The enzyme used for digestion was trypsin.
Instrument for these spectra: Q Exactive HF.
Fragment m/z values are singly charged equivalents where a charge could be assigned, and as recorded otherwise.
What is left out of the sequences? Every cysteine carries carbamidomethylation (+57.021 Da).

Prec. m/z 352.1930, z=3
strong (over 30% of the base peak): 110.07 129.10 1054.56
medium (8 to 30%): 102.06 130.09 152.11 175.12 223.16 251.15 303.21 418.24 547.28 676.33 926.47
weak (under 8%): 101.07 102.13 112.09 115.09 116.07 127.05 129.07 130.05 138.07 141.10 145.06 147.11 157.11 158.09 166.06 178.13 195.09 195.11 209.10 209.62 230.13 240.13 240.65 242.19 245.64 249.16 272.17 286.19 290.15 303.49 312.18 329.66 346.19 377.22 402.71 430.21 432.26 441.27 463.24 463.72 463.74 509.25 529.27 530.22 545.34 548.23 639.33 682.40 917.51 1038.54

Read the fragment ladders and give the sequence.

The precursor at m/z 352.1930, charge 3+, has a neutral mass of 1053.557 Da.

The y ions, taken from the C-terminus, build up from water plus a proton (19.018):
y1 147.11: +128.09 = K
y2 303.21: +156.10 = R
y3 418.24: +115.03 = D
y4 547.28: +129.04 = E
y5 676.33: +129.05 = E
y7 917.51: +241.18 = possibly K + L/I
Final y -> MH+: 137.05 = H

From these steps alone: H[241.18]EEDRK.

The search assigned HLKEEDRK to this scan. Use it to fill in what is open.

LK accounts for the 241.18 gap (calc. 241.179).
Calculated mass 1053.557 Da; observed 1053.557 Da.

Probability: 0.99
Fragment ions: Imm-E = 102.06; Imm-H = 110.07; Imm-R-NH3 = 112.09; y1-H2O = 129.10; y1-NH3 = 130.09; y1 = 147.11; y2²⁺ = 152.11; y3²⁺ = 209.62; a2 = 223.16; int. LK = 242.19; b4-H2O²⁺ = 245.64; b2 = 251.15; y2-NH3 = 286.19; y2 = 303.21; y5-H2O²⁺ = 329.66; p-H2O³⁺ = 346.19; y6²⁺ = 402.71; y3 = 418.24; y4-H2O = 529.27; int. EEDR = 530.22; y4 = 547.28; y5 = 676.33; y7 = 917.51; p = 1054.56